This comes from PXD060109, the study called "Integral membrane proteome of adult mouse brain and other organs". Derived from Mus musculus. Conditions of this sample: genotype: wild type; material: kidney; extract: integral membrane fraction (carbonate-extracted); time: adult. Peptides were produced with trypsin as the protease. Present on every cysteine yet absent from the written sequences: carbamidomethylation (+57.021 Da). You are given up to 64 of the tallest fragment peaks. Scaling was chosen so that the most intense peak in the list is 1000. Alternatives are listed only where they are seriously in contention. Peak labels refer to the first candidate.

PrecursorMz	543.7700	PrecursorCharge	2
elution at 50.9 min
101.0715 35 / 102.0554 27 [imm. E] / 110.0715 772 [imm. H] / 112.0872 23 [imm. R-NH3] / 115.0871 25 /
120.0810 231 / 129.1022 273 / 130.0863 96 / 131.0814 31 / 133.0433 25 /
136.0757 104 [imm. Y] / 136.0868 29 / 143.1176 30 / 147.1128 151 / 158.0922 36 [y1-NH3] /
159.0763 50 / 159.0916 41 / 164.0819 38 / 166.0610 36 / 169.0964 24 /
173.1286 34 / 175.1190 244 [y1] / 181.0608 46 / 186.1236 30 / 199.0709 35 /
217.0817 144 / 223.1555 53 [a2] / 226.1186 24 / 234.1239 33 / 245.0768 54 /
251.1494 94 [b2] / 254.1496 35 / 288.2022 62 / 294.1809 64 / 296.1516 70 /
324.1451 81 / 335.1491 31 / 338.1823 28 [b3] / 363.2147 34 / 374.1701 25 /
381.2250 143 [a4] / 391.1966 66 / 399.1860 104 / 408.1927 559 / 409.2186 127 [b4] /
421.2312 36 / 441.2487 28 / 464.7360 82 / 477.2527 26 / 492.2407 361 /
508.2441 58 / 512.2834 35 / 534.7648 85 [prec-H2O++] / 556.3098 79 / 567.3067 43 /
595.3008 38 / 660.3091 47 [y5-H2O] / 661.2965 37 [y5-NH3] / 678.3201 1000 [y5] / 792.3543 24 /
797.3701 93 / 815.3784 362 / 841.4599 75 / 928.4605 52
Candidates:
- IHSAENPYR (confidence 80%)
- something else (confidence 20%)